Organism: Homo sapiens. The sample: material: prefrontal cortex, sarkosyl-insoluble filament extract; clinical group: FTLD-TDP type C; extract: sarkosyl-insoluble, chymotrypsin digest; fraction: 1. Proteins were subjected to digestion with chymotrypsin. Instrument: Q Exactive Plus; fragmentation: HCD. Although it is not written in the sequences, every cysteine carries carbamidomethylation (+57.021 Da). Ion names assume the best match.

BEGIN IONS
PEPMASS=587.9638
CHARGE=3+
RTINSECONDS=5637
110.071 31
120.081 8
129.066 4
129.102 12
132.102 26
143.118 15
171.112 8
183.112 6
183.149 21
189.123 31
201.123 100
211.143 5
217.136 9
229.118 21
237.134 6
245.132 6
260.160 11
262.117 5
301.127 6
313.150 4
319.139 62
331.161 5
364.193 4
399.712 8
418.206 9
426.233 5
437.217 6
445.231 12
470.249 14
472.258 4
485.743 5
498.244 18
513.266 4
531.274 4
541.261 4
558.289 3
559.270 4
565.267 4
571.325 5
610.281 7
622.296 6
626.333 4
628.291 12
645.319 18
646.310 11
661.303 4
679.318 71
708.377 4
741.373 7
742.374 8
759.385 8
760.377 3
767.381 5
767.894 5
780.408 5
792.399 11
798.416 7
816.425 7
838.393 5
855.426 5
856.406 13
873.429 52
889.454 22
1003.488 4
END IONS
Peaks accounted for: y2 = 319.139, y3 = 418.206, y5 = 622.296, y6 = 679.318, y7 = 792.399, y8 = 889.454, y8++ = 445.231, y9 = 1003.488, y14++ = 767.381, b2 = 229.118, b5 = 559.270, b7 = 759.385, b8 = 873.429, b8++ = 437.217, b9++ = 485.743, y2-H2O = 301.127, b5-H2O = 541.261, b6-H2O = 628.291, b7-H2O = 741.373, b8-NH3 = 856.406, a2 = 201.123, a5 = 531.274, internal LG-CO = 143.118, internal LG = 171.112, internal PL-CO = 183.149, internal PL = 211.143, internal VH = 237.134, internal GGF = 262.117, internal SDK-H2O = 313.150, internal SDK = 331.161, internal PLGGFV = 571.325, imm. H = 110.071, imm. F = 120.081
Sequence: DLSDKSINPLGGFVHY [secure]
Modifications: none
Precursor mass error: -2.1 ppm
Protein match: Large ribosomal subunit protein uL3 (RPL3, P39023)